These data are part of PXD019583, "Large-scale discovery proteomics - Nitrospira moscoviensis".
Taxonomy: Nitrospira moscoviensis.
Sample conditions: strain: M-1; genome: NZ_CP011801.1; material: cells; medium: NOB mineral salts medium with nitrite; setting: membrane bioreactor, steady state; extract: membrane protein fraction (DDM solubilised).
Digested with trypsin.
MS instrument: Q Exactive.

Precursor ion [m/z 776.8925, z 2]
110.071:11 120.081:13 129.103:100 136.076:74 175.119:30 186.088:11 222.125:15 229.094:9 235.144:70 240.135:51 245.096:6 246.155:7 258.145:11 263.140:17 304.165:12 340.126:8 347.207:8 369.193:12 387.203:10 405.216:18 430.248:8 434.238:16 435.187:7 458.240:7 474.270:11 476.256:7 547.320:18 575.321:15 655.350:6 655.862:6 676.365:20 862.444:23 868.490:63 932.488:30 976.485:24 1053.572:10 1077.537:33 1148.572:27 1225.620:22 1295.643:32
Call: EKFATNWELSTAR (0.99)
Precursor mass error: +1.5 ppm
Explained intensity: 40%
Backbone bonds with an ion: 11 of 12
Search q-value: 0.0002
From protein: OmpA-like domain-containing protein (NITMOv2_2507, A0A0K2GD97)
Position in protein: 439-451
Organism: Nitrospira moscoviensis
Measured neutral mass: 1551.770 Da
Order not fixed by the main ion series: E1-K2
Fragment annotation: 175.119 [y_1], 246.155 [y_2], 347.207 [y_3], 434.238 [y_4], 547.320 [y_5], 676.365 [y_6], 862.444 [y_7], 976.485 [y_8], 1077.537 [y_9], 1148.572 [y_10], 1295.643 [y_11], 258.145 [b_2], 405.216 [b_3], 476.256 [b_4], 240.135 [b_2-18], 387.203 [b_3-18], 458.240 [b_4-18], 120.081 [imm. F]
Probably co-isolated: YVGDGQPM[+15.9949]ITGLER (2+, m/z 776.38): 263.140 [b_2], 304.165 [y_2], 435.187 [b_4], 474.270 [y_4], 575.321 [y_5], 932.488 [y_8]